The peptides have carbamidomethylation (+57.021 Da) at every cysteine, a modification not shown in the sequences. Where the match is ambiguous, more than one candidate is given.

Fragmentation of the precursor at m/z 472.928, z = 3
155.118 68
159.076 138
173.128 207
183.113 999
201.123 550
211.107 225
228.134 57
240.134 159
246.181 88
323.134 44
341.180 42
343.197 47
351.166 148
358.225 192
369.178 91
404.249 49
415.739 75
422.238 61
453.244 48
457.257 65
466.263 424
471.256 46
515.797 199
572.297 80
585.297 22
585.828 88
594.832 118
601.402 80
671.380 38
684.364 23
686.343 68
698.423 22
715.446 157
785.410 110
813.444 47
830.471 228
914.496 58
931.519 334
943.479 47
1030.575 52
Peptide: EVGTVTDNKINVK - 99%
Modifications: none
Chemical formula: C60H105N17O22
Calculated monoisotopic mass: 1415.7620 Da
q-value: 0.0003
Measured neutral mass: 1415.762 Da
Order taken from the database: E1-V2, G3-T4, K9-N11, V12-K13
What each peak is:
155.118 68 ?
159.076 138 GT internal
173.128 207 ?
183.113 999 ?
201.123 550 a2
211.107 225 b2-H2O
228.134 57 IN internal
240.134 159 ?
246.181 88 y2
323.134 44 ?
341.180 42 ?
343.197 47 y3-NH3
351.166 148 ?
358.225 192 y6++
369.178 91 b4-H2O
404.249 49 ?
415.739 75 y7++
422.238 61 ?
453.244 48 ?
457.257 65 y8-H2O++
466.263 424 y8++
471.256 46 DNKI internal
515.797 199 y9++
572.297 80 ?
585.297 22 ?
585.828 88 y11-H2O++
594.832 118 y11++
601.402 80 y5
671.380 38 ?
684.364 23 ?
686.343 68 ?
698.423 22 y6-NH3
715.446 157 y6
785.410 110 ?
813.444 47 y7-NH3
830.471 228 y7
914.496 58 y8-NH3
931.519 334 y8
943.479 47 ?
1030.575 52 ?

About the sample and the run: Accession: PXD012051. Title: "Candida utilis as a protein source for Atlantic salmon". Sample species: Salmo salar. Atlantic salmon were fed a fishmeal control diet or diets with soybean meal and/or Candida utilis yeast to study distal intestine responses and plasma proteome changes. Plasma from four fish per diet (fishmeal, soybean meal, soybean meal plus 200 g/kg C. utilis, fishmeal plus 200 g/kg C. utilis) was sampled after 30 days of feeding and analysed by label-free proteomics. Plasma diluted to 40 µg protein, in-solution trypsin digestion, ZipTip C18 cleanup; nanoLC on 50 cm Acclaim PepMap C18 coupled to Q Exactive, DDA top-10 HCD, label-free MS1 quantification with MaxQuant. The sample: material: blood plasma. Proteolysis was carried out with trypsin. MS/MS acquired on Q Exactive.